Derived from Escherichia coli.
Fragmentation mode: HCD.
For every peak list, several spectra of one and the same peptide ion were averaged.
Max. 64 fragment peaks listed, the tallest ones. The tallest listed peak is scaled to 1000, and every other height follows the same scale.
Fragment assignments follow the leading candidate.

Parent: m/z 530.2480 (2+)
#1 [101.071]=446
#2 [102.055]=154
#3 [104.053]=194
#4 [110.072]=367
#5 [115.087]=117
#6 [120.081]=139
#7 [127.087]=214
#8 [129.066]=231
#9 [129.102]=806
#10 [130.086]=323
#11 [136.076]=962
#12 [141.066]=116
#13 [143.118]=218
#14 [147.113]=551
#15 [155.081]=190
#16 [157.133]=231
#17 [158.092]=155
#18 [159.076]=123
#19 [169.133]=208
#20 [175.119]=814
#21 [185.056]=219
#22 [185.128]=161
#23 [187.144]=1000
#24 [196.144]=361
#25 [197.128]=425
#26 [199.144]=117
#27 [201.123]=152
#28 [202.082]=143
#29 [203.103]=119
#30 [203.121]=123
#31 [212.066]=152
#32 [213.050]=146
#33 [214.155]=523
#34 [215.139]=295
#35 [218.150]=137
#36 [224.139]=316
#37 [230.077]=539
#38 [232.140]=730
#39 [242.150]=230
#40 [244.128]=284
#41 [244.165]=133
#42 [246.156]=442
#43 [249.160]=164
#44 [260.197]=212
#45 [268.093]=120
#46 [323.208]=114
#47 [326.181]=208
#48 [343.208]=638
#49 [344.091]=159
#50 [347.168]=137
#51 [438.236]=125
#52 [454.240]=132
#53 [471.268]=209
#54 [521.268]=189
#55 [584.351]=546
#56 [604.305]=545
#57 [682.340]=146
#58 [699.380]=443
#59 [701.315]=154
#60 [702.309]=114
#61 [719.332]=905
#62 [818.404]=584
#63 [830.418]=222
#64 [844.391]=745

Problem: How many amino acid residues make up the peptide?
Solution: 9 residues.

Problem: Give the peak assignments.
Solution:
| m/z | ion |
|---|---|
| 175.119 | y1+ |
| 343.208 | y3+ |
| 584.351 | y5+ |
| 230.077 | b2+ |
| 101.071 | immonium Q |
| 699.380 | y6+ |
| 246.156 | y2+ |
| 830.418 | y7+ |
| 471.268 | y4+ |
| 326.181 | y3-NH3+ |
| 104.053 | immonium M |
| 344.091 | b3-NH3+ |
| 158.092 | y1-NH3+ |
| 212.066 | b2-H2O+ |
| 213.050 | b2-NH3+ |
| 202.082 | a2+ |
| 454.240 | y4-NH3+ |

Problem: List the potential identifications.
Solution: DNMDLQPAR, probability 0.99

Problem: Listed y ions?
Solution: y1, y2, y3, y4, y5, y6 and y7.

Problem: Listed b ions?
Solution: b2.

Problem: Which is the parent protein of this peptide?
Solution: Flagellar biosynthesis protein FlhA (flhA, P76298), residues 409 to 417.